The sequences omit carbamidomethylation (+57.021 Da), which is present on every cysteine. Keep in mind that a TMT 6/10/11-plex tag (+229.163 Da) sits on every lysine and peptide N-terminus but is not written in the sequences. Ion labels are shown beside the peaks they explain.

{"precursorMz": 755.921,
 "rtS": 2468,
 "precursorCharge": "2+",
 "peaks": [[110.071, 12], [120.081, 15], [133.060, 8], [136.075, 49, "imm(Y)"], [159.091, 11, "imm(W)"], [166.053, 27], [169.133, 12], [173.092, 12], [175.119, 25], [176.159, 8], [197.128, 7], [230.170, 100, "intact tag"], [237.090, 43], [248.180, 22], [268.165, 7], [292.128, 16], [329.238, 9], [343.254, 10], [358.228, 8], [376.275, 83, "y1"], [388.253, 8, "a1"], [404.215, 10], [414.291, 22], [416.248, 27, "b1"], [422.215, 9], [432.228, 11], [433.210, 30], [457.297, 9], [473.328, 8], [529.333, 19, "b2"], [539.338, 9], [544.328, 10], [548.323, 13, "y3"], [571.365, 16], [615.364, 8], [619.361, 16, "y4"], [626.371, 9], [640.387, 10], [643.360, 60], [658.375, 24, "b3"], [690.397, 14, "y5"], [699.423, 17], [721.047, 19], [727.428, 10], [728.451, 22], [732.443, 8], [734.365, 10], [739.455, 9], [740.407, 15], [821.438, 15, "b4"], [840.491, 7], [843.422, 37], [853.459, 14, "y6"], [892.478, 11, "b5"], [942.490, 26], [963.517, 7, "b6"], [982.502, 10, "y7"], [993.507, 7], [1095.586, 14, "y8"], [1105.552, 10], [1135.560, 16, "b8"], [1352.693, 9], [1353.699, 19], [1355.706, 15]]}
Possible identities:
- WLEYAAGDK (99%)
Calculated mass: 1509.8233 Da | From protein: 4-diphosphocytidyl-2-C-methyl-D-erythritol kinase (ispE, A0ABX6NDJ1) | Taxon: Oceanidesulfovibrio marinus | Precursor neutral mass: 1509.827 Da | Stretches of unproven order: G7-D8

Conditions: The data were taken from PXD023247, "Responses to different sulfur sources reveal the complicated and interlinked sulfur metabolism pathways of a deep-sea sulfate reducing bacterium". Organism of origin: Oceanidesulfovibrio marinus. Experimental condition: run type: fraction series; strain: CS1; material: cells. The protease used was trypsin. Data were collected with HCD fragmentation on Q Exactive Plus.